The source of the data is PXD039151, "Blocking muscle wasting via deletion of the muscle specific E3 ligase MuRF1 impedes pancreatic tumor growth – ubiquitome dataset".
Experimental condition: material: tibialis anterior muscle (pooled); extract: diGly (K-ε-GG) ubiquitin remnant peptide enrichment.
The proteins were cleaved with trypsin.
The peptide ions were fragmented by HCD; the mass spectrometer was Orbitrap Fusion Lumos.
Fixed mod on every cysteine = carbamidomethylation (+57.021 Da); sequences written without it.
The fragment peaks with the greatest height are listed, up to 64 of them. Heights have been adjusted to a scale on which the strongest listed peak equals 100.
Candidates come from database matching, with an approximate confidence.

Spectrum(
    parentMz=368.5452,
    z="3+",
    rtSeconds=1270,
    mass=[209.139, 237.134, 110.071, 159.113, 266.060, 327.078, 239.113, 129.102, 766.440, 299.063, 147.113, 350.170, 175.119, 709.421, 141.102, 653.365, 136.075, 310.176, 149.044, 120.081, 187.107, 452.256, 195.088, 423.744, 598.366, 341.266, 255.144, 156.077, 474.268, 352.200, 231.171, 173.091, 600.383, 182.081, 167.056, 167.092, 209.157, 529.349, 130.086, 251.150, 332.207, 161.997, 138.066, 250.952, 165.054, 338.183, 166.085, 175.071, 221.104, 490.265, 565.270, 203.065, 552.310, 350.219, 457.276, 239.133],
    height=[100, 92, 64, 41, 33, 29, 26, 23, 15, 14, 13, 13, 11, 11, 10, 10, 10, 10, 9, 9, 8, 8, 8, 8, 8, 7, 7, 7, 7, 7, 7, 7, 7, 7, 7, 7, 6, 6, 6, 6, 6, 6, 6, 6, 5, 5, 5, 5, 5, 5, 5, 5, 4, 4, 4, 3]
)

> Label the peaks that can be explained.
| m/z | ion |
|---|---|
| 110.071 | H immonium |
| 129.102 | y1-H2O |
| 130.086 | y1-NH3 |
| 136.075 | Y immonium |
| 147.113 | y1 |
| 310.176 | y2 |
| 338.183 | b3 |
| 452.256 | y6^2 |
| 552.310 | b5 |
| 653.365 | y4 |
| 766.440 | y5 |

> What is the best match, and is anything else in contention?
VTHLTK[GG]YK, probability 99%

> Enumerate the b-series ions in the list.
b3 and b5.